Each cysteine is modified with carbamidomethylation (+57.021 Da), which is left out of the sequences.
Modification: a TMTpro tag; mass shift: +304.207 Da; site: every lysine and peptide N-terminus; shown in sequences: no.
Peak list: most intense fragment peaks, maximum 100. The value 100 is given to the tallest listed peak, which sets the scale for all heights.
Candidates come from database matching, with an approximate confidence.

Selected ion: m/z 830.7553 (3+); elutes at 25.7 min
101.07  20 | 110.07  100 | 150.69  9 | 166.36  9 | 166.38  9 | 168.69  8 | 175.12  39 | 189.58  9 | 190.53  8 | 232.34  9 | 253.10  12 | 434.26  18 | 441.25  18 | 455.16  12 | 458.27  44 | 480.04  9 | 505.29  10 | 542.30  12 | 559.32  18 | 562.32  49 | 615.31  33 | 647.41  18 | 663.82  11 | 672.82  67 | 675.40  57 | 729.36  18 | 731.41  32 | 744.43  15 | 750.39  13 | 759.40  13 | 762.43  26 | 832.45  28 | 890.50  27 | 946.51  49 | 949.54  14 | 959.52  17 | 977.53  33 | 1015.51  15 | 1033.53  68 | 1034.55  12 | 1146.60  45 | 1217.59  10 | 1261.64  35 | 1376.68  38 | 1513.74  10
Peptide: EAGLSQSHDDLSNTTATPSVR
Conf.: very high, 99%
Modified residues: only the fixed ones
Elemental formula: C96[13C]7H169N29[15N]2O40
Calculated mass: 2489.2319 Da
Intensity explained: 87%
Bond coverage: 17 of 20
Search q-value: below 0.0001
Assignments:
175.12 → y1+
458.27 → y4+
559.32 → y5+
731.41 → y7+
832.45 → y8+
946.51 → y9+
1033.53 → y10+
1146.60 → y11+
1261.64 → y12+
1376.68 → y13+
1513.74 → y14+
434.26 → b1+
505.29 → b2+
562.32 → b3+
675.40 → b4+
762.43 → b5+
890.50 → b6+
977.53 → b7+
615.31 → b9++
672.82 → b10++
729.36 → b11++
441.25 → y4-NH3+
1015.51 → y10-H2O+
744.43 → b5-H2O+
959.52 → b7-H2O+
663.82 → b10-H2O++
647.41 → a4+
253.10 → internal HD
455.16 → internal SHDD
101.07 → immonium Q
110.07 → immonium H

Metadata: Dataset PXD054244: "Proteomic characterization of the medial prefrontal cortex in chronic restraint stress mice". In terms of species, the sample is from Mus musculus. Protease used: trypsin. Measured on Orbitrap Fusion Lumos.